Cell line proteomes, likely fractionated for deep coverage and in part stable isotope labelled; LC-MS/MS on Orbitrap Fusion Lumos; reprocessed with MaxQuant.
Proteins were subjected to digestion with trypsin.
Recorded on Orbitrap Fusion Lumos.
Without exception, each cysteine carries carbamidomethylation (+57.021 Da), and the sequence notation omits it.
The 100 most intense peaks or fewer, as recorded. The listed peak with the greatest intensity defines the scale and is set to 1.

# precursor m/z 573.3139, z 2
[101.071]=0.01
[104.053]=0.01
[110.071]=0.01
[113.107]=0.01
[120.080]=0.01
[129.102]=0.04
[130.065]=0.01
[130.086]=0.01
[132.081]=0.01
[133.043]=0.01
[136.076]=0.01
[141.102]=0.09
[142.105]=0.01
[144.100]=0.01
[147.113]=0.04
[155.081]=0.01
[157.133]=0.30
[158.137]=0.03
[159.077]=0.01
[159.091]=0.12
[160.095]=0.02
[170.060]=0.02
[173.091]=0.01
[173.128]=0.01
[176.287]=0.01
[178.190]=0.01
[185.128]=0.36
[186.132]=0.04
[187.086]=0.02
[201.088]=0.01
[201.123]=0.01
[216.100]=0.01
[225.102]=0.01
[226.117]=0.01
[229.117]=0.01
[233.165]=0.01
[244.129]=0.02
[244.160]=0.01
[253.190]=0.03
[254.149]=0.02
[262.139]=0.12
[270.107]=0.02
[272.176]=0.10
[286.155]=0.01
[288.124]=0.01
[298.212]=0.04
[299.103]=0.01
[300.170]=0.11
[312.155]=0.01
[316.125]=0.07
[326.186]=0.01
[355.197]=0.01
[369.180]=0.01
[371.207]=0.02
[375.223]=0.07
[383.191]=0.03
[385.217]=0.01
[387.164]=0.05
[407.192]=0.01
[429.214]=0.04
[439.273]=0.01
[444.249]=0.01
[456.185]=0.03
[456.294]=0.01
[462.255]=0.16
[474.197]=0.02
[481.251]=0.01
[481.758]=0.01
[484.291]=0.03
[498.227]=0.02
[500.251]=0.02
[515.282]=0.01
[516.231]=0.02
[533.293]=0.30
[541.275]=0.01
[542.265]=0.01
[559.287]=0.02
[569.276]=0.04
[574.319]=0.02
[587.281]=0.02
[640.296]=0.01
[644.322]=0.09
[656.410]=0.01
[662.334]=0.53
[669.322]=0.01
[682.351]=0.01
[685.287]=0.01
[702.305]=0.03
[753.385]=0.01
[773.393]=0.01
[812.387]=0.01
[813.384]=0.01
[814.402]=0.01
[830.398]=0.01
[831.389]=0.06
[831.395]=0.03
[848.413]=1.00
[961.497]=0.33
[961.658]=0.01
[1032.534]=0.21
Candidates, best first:
1) LAIWEASLDK (prob. 0.99)
Elemental formula: C53H84N12O16
Mass error: +0.4 ppm
Matched intensity: 84%
Backbone bonds with an ion: 9 of 9
Assignments:
y1-H2O 129.102
y1-NH3 130.086
y1 147.113
a2 157.133
a2 13C 158.137
int(AS) 159.077
imm W 159.091
imm W 13C 160.095
int(EA-CO) 173.091
int(SL-CO) 173.128
b2 185.128
b2 13C 186.132
int(EA) 201.088
int(SL) 201.123
int(LD) 229.117
y2-H2O 244.129
y2 262.139
int(IW-CO) 272.176
b3 298.212
int(IW) 300.170
int(AIW) 371.207
y3 375.223
int(WEA) 387.164
int(IWE) 429.214
y4-H2O 444.249
a4 456.294
y4 462.255
int(WEAS) 474.197
y8++ 481.251
b4 484.291
int(AIWE) 500.251
y5-H2O 515.282
y5 533.293
y6-H2O 644.322
y6 662.334
b7-H2O 753.385
y7-H2O 830.398
y7-NH3 831.389
y7 848.413
y8 961.497
y9 1032.534